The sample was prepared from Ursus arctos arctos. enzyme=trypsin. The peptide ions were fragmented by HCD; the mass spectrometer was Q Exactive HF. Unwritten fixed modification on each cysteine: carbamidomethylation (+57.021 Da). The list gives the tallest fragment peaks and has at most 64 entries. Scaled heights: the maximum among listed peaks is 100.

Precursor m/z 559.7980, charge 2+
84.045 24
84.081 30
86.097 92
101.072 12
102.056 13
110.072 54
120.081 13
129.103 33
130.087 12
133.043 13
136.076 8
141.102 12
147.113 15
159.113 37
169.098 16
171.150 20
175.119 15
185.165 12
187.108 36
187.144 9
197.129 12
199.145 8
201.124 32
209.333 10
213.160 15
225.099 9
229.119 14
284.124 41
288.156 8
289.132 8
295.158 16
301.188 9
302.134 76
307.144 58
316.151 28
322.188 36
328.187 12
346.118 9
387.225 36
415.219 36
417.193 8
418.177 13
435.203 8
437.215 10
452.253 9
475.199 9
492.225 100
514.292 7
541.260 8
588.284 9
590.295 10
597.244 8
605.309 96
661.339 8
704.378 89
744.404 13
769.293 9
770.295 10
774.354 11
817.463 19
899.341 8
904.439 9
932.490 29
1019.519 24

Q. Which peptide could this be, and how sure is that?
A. VSDIVIGQCK
Posterior probability: 99%
Next best: none close

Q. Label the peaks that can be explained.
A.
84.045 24 Q-NH3 immonium
84.081 30 K-NH3 immonium
86.097 92 L/I immonium
101.072 12 Q immonium
102.056 13 none
110.072 54 none
120.081 13 none
129.103 33 y1-H2O+
130.087 12 y1-NH3+
133.043 13 C(cam) immonium
136.076 8 none
141.102 12 none
147.113 15 y1+
159.113 37 a2+
169.098 16 b2-H2O+
171.150 20 none
175.119 15 none
185.165 12 internal-IV-CO
187.108 36 b2+
187.144 9 none
197.129 12 none
199.145 8 none
201.124 32 internal-DI-CO
209.333 10 none
213.160 15 internal-IV
225.099 9 none
229.119 14 internal-DI
284.124 41 b3-H2O+
288.156 8 none
289.132 8 y2-H2O+
295.158 16 none
301.188 9 none
302.134 76 b3+
307.144 58 y2+
316.151 28 internal-SDI
322.188 36 none
328.187 12 internal-DIV
346.118 9 internal-GQC
387.225 36 a4+
415.219 36 b4+
417.193 8 y3-H2O+
418.177 13 y3-NH3+
435.203 8 y3+
437.215 10 none
452.253 9 none
475.199 9 y4-NH3+
492.225 100 y4+
514.292 7 b5+
541.260 8 none
588.284 9 y5-NH3+
590.295 10 none
597.244 8 none
605.309 96 y5+
661.339 8 none
704.378 89 y6+
744.404 13 none
769.293 9 none
770.295 10 none
774.354 11 none
817.463 19 y7+
899.341 8 none
904.439 9 none
932.490 29 y8+
1019.519 24 y9+

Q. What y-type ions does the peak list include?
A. y1, y2, y3, y4, y5, y6, y7, y8 and y9.

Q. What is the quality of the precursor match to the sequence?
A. Theoretical m/z = 559.7973, thus error = +1.2 ppm.

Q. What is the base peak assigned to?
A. m/z: 492.225 | Ion: y4+ | Description: the last 4 residues (GQCK), charge 1+